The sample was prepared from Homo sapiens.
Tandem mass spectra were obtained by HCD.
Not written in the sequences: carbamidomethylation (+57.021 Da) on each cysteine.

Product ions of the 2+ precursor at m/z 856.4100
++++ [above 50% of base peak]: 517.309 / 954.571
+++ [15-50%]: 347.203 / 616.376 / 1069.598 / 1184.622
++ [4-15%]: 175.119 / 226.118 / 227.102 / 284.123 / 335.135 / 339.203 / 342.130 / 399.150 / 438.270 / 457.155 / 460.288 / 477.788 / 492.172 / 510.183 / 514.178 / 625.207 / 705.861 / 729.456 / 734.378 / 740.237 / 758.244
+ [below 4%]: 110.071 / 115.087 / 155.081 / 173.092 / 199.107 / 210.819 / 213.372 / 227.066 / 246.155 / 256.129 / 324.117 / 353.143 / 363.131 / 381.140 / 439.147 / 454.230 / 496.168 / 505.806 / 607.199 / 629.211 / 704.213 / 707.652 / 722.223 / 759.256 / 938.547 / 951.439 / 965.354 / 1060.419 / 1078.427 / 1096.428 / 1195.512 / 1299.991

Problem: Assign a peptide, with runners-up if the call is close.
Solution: EDGPEDDPQLVGITAR (confidence 99%)

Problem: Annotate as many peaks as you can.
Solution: 954.571 is y9, 517.309 is y5, 347.203 is y3, 616.376 is y6, 1184.622 is y11, 1069.598 is y10, 729.456 is y7, 705.861 is y13++, 510.183 is b5-H2O, 457.155 is int PEDD, 342.130 is int PED, 284.123 is int GPE, 477.788 is y9++, 399.150 is b4, 460.288 is y4, 227.102 is int PE, 175.119 is y1, 758.244 is b7, 734.378 is y14++, 625.207 is b6-H2O, 740.237 is b7-H2O, 339.203 is int PQL, 438.270 is int PQLV, 226.118 is int PQ, 246.155 is y2, 381.140 is b4-H2O, 1195.512 is b11, 1096.428 is b10, 227.066 is b2-H2O, 965.354 is b9-H2O, 1078.427 is b10-H2O, 454.230 is int DPQL, 155.081 is int GP, 173.092 is int TA, 324.117 is int PED-H2O, 199.107 is int PE-CO